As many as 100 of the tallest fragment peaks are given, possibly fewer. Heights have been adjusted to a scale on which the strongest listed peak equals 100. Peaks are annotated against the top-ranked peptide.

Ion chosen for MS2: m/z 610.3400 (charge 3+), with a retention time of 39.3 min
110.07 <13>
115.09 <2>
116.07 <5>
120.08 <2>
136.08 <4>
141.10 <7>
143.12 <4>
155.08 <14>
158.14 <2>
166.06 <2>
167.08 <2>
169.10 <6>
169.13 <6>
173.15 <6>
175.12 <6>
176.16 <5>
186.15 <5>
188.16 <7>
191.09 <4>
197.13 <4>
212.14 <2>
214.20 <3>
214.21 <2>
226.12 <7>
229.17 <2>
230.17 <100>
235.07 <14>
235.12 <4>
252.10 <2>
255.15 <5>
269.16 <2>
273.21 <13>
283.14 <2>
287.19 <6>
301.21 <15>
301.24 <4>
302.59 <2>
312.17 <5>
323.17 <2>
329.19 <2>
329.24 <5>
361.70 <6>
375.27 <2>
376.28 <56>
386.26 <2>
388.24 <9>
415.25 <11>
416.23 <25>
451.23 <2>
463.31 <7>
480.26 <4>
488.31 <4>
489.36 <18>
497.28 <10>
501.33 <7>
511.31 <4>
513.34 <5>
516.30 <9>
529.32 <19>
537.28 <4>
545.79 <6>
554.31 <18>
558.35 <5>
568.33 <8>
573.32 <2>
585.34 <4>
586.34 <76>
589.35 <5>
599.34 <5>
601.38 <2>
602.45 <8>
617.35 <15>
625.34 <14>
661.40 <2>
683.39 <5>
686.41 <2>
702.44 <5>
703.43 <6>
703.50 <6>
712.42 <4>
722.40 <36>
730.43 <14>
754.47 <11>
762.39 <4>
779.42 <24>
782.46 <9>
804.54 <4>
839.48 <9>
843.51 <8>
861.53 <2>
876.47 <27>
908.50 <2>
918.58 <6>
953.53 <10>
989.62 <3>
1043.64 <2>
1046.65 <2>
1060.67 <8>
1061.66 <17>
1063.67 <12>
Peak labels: y_1 +R 175.12; y_3 +GP 329.19; y_5 +PA 497.28; y_6 +G 554.31; y_7 +A 625.34; y_8 +P 722.40; y_8++ 361.70; y_9 +G 779.42; y_10 +P 876.47; b_1 +(tmt)-G 287.19; b_2 +E 416.23; b_3 +L 529.32; b_4 +G 586.34; b_5 +P 683.39; b_6 +V 782.46; b_7 +G 839.48; b_8 +N 953.53; y_2-NH3 255.15; y_3-NH3 312.17; y_5-NH3 480.26; y_6-NH3 537.28; y_9-NH3 762.39; b_3-H2O 511.31; b_4-H2O 568.33; a_2 388.24; a_3 501.33; a_4 558.35; a_6 754.47; internal-GPA 226.12; internal-GPAG 283.14; internal-PGPA 323.17; internal-PAGPAG 451.23; tag ion 230.17
Match: (tmt)-GELGPVGNPGPAGPAGPR (90%)
Chemical formula: C77[13C]4H130N23[15N]O24; Error: +10.2 ppm; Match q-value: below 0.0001; Protein match: Collagen alpha-2(I) chain (Col1a2, Q01149); Neutral mass: 1827.998 Da

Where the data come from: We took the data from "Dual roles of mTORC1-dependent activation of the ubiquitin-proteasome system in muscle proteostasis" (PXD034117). This sample is of Mus musculus origin. Conditions of this sample: material: skeletal muscle. The proteins underwent trypsin digestion. Acquisition was done on Q Exactive HF.